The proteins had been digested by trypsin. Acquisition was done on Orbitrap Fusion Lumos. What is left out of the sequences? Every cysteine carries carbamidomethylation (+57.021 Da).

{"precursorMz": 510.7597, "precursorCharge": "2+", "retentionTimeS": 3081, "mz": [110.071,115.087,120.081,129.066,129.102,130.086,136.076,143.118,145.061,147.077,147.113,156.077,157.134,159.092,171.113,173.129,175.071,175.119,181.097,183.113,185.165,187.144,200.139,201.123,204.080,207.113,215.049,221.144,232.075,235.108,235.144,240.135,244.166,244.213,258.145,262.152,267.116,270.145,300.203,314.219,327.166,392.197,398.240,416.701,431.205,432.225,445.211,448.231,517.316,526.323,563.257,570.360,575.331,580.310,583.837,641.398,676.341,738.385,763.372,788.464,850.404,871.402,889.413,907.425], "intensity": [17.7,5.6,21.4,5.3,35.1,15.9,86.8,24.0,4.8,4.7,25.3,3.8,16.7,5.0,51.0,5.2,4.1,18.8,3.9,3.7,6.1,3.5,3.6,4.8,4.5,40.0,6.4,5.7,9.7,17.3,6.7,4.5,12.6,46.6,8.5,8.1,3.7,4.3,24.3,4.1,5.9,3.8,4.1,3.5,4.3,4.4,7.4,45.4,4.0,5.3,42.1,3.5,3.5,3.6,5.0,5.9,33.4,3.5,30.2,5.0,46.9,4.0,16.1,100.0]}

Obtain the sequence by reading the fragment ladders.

Converting the precursor at m/z 510.7597 (2+) to neutral mass gives 1019.505 Da.

y ions: C-terminus first, starting mass water plus a proton (19.018):
y1 175.119: +156.101 = R
y2 262.152: +87.033 = S
y3 448.231: +186.079 = W
y4 563.257: +115.026 = D
y5 676.341: +113.084 = L/I
y6 763.372: +87.031 = S
y7 850.404: +87.032 = S
y8 907.425: +57.021 = G
Interval from the last y ion to the full peptide (MH+): 113.09 = L/I

b series (read from the N-terminus; start 1.007, a proton):
b2 171.113: +170.106 = possibly A + V, or G + L/I (order not shown)
b3 258.145: +87.032 = S

Peptide match LGSSLDWSR; calc. mass 1019.504 Da. The steps do not tell L from I, so the letters chosen there are not shown by the ladders.

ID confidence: 99%
Ions assigned:
y1: 175.119
y2: 262.152
y3: 448.231
y4: 563.257
y5: 676.341
y6: 763.372
y7: 850.404
y8: 907.425
b2: 171.113
b3: 258.145
y3-NH3: 431.205
y7-H2O++: 416.701
y8-H2O: 889.413
y8-H2O++: 445.211
b3-H2O: 240.135
b4-H2O: 327.166
a2: 143.118
int GS: 145.061
int SS-CO: 147.077
int SL-CO: 173.129
int SS: 175.071
int SL-H2O: 183.113
int SL: 201.123
imm. W: 159.092